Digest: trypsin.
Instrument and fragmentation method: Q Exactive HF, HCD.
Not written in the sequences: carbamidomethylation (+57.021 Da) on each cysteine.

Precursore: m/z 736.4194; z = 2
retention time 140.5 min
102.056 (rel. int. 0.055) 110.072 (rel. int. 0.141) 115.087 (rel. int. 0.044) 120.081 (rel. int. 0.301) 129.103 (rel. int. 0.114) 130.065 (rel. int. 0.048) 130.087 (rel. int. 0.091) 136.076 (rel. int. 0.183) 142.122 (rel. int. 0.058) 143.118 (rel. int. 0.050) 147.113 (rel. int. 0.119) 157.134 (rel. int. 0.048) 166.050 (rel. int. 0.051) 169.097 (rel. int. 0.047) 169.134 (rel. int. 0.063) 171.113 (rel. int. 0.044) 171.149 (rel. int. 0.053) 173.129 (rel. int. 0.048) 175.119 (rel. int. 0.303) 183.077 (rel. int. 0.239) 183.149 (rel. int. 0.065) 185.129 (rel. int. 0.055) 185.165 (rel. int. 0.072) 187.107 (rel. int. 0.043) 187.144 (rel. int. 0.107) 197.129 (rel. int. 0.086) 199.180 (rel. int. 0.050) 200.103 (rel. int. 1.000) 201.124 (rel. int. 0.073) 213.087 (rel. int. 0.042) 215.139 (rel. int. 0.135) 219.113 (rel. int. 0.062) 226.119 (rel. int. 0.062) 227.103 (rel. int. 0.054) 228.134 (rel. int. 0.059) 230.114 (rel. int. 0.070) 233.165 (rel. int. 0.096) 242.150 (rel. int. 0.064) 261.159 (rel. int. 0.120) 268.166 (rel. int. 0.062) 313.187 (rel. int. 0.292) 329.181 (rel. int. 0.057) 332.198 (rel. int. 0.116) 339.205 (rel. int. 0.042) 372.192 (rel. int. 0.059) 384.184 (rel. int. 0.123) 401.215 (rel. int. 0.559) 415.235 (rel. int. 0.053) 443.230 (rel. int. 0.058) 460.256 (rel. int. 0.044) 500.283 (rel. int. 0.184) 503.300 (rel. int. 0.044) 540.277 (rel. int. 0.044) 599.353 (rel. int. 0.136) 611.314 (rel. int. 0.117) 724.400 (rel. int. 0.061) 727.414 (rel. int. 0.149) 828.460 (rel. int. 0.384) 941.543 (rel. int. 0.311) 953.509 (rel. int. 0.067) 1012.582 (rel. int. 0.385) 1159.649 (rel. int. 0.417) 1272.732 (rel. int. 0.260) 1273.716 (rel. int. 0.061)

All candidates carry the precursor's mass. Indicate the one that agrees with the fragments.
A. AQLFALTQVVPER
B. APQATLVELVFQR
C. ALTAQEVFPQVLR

The answer is A. Match counts for b and y ions: 13 for A, 2 for B and 2 for C.

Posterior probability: 99%
Annotation: 200.103 = b2, 401.215 = y3, 1159.649 = y10, 1012.582 = y9, 828.460 = y7, 941.543 = y8, 175.119 = y1, 120.081 = Imm-F, 313.187 = b3, 1272.732 = y11, 183.077 = b2-NH3, 500.283 = y4, 727.414 = y6, 599.353 = y5, 215.139 = internal-LT, 384.184 = y3-NH3, 261.159 = internal-LF, 332.198 = internal-LFA, 187.144 = internal-LT-CO, 233.165 = internal-LF-CO, 197.129 = internal-VP, 230.114 = internal-TQ, 242.150 = internal-QL, 169.134 = internal-VP-CO, 219.113 = internal-FA, 228.134 = internal-QV, 443.230 = b4-NH3, 329.181 = internal-TQV, 102.056 = Imm-E, 185.129 = internal-AL, 227.103 = internal-PE, 157.134 = internal-AL-CO, 460.256 = b4